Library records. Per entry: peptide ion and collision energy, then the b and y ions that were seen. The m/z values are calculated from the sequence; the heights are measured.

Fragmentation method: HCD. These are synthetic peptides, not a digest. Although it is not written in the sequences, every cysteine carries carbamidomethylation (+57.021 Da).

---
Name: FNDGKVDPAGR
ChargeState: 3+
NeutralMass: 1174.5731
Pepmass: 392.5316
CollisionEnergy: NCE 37
x: [175.119, 200.619, 232.140, 262.119, 303.178, 371.714, 377.146, 400.225, 400.230, 437.209, 457.738, 515.257, 614.326, 742.421, 799.442, 914.469]
RelativeIntensity: [7, 3, 4, 1, 7, 1, 1, 100, 100, 1, 1, 9, 9, 1, 1, 1]
assignment: ["y1", "y4^2", "y2", "b2", "y3", "y7^2", "b3", "y8^2", "y4", "b8^2", "y9^2", "y5", "y6", "y7", "y8", "y9"]

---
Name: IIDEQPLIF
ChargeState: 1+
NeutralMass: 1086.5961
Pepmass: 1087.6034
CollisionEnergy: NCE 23
x: [227.175, 279.170, 342.202, 471.245, 489.307, 599.304, 617.366, 696.356, 746.408, 809.440, 861.435, 922.524]
RelativeIntensity: [2, 3, 2, 4, 75, 42, 7, 17, 2, 46, 2, 100]
assignment: ["b2", "y2", "b3", "b4", "y4", "b5", "y5", "b6", "y6", "b7", "y7", "b8"]

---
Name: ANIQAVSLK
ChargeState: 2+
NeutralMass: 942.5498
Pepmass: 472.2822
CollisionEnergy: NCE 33
x: [147.113, 186.087, 260.197, 299.171, 323.200, 347.229, 379.742, 427.230, 446.297, 498.267, 517.334, 645.393, 684.367, 758.477, 872.520]
RelativeIntensity: [18, 100, 11, 22, 1, 42, 5, 2, 19, 1, 75, 62, 1, 47, 4]
assignment: ["y1", "b2", "y2", "b3", "y6^2", "y3", "y7^2", "b4", "y4", "b5", "y5", "y6", "b7", "y7", "y8"]

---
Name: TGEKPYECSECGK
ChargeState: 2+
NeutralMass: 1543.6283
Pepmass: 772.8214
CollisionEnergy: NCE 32
x: [147.113, 159.076, 204.134, 288.119, 364.165, 416.214, 493.208, 565.218, 580.240, 629.266, 676.330, 693.787, 722.298, 740.270, 805.373, 869.313, 1032.376, 1129.429, 1181.478, 1257.524, 1398.530]
RelativeIntensity: [4, 9, 10, 14, 17, 7, 5, 5, 4, 18, 2, 2, 5, 10, 5, 9, 7, 100, 5, 4, 2]
assignment: ["y1", "b2", "y2", "b3", "y3", "b4", "y4", "y9^2", "y5", "y10^2", "b6", "y11^2", "y12^2", "y6", "b7", "y7", "y8", "y9", "b10", "y10", "b12"]

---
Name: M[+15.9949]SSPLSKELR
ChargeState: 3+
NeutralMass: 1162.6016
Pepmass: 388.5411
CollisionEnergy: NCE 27
x: [175.119, 235.075, 273.174, 288.203, 316.690, 322.107, 373.232, 417.246, 419.159, 421.758, 465.274, 508.790, 532.244, 545.341, 632.373, 745.457, 842.509]
RelativeIntensity: [8, 5, 6, 20, 27, 1, 14, 29, 1, 100, 29, 19, 1, 13, 37, 11, 7]
assignment: ["y1", "b2", "y4^2", "y2", "y5^2", "b3", "y6^2", "y3", "b4", "y7^2", "y8^2", "y9^2", "b5", "y4", "y5", "y6", "y7"]